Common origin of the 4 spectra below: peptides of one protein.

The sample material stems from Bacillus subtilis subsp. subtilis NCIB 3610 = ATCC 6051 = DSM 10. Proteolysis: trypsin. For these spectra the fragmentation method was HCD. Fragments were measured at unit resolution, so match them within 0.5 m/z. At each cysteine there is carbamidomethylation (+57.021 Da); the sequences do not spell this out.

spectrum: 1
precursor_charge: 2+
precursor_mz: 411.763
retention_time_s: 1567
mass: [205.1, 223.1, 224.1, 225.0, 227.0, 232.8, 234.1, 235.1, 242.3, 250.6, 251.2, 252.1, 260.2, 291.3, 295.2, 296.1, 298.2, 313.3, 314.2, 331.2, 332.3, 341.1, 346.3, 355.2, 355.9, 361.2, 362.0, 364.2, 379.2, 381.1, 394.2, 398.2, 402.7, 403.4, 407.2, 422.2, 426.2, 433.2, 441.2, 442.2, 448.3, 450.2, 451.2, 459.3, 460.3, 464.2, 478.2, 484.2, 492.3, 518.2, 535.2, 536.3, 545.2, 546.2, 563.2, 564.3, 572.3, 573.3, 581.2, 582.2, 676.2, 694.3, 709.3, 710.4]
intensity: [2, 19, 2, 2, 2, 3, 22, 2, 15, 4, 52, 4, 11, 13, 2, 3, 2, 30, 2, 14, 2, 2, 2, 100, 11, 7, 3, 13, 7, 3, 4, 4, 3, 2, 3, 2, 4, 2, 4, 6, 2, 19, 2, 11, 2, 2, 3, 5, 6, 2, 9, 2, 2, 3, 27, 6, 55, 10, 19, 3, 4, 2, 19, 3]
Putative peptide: IHLQALK [firm]
Identified fragments: y6++ at 355.2; y5+ at 572.3; b2+ at 251.2; y3-H2O+ at 313.3; b5+ at 563.2; b2-NH3+ at 234.1; a2+ at 223.1; y6+ at 709.3; y3+ at 331.2; b3+ at 364.2; y2+ at 260.2; y4+ at 459.3; y5+ isotope at 573.3; b4+ at 492.3; y4-NH3+ at 442.2; b5+ isotope at 564.3; y4-H2O+ at 441.2; y6+ isotope at 710.4; b5-NH3+ at 546.2; y4+ isotope at 460.3

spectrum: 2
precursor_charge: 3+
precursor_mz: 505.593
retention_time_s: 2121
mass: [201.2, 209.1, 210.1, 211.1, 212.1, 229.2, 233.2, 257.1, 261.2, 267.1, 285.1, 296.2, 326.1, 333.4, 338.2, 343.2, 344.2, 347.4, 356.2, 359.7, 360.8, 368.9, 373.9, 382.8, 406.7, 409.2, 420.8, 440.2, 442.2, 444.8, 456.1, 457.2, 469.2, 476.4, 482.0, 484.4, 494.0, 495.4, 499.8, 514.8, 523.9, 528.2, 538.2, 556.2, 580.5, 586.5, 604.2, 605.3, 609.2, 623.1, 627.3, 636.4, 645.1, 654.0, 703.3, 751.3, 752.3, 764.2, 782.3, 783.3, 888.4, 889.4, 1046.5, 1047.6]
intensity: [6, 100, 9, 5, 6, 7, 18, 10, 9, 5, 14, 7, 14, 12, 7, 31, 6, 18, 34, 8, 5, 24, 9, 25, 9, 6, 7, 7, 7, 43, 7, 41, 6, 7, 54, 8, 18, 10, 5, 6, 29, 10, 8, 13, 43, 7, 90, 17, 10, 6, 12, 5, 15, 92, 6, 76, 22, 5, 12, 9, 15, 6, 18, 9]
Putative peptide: AHFLGTHFFNPAR [firm]
Identified fragments: b2+ at 209.1; y11++ at 654.0; y5+ at 604.2; y6+ at 751.3; y12+++ at 482.0; y7++ at 444.8; y10++ at 580.5; y4+ at 457.2; b3+ at 356.2; y3+ at 343.2; y9++ at 523.9; b7++ at 382.8; y6+ isotope at 752.3; y9+ at 1046.5; y5+ isotope at 605.3; y7+ at 888.4; y3-NH3+ at 326.1; b6+ at 627.3; y8++ at 495.4; b6-H2O+ at 609.2; y9+ isotope at 1047.6; b7-H2O++ at 373.9; y4-NH3+ at 440.2; b3-H2O+ at 338.2; b8++ at 456.1; y9-H2O++ at 514.8; b4+ at 469.2; y7+ isotope at 889.4; prec-H2O+++ at 499.8; b7+ at 764.2

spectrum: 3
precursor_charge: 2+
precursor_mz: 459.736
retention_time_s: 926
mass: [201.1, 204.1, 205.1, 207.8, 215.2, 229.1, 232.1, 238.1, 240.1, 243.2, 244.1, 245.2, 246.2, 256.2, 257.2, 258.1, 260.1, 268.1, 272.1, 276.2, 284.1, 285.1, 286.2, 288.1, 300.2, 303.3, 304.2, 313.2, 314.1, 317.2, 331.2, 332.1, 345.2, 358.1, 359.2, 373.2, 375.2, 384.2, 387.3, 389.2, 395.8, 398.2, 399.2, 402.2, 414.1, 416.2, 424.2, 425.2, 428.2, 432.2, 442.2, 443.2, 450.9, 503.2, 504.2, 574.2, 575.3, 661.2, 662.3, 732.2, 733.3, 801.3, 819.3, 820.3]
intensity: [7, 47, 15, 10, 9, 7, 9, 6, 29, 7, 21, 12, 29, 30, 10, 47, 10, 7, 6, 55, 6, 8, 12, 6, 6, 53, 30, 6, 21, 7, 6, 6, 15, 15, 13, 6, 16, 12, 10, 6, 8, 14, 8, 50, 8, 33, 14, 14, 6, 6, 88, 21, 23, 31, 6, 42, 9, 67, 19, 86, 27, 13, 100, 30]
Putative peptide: VSASAQEAR [firm]
Identified fragments: y8+ at 819.3; y7+ at 732.2; y6+ at 661.2; b3+ at 258.1; y5+ at 574.2; b5+ at 416.2; y4+ at 503.2; y8+ isotope at 820.3; y2+ at 246.2; b3-H2O+ at 240.1; y7+ isotope at 733.3; prec-H2O++ at 450.9; y6+ isotope at 662.3; y3+ at 375.2; b4+ at 345.2; b5-H2O+ at 398.2; y5+ isotope at 575.3; y2-NH3+ at 229.1; a4+ at 317.2; y4+ isotope at 504.2; y6++ at 331.2

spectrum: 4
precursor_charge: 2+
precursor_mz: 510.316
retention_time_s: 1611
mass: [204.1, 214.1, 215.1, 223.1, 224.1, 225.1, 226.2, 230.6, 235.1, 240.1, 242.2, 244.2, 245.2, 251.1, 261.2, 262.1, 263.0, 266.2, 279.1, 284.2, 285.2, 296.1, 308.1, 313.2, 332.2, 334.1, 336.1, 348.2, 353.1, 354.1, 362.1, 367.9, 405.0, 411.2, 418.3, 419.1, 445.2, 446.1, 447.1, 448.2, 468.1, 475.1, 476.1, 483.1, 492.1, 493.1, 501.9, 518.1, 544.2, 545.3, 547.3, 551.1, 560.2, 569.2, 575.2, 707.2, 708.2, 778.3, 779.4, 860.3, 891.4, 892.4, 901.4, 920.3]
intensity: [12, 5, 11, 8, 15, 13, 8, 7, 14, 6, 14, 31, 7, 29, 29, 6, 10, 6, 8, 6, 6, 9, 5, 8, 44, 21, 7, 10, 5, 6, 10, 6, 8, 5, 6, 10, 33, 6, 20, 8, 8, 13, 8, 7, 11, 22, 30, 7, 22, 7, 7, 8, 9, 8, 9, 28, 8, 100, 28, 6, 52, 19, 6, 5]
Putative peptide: KLAYVIAGGK [firm]
Identified fragments: y8+ at 778.3; y9+ at 891.4; y4+ at 332.2; y5+ at 445.2; y3+ at 261.2; y7+ at 707.2; y8+ isotope at 779.4; y6+ at 544.2; y9+ isotope at 892.4; b2-H2O+ at 224.1; b2+ at 242.2; y2+ at 204.1; b5+ at 575.2; b3-NH3+ at 296.1; b3+ at 313.2; y7+ isotope at 708.2; y5++ at 223.1; y6+ isotope at 545.3; a5+ at 547.3; a3+ at 285.2; y5+ isotope at 446.1; y7++ at 354.1; a2+ at 214.1

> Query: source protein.
Probable 3-hydroxyacyl-CoA dehydrogenase (fadN, O32178).

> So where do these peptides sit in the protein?
AHFLGTHFFNPAR (154-166), IHLQALK (463-469), VSASAQEAR (651-659), KLAYVIAGGK (735-744).

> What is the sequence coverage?
The peptides include 39 of the 789 residues of the protein (5%).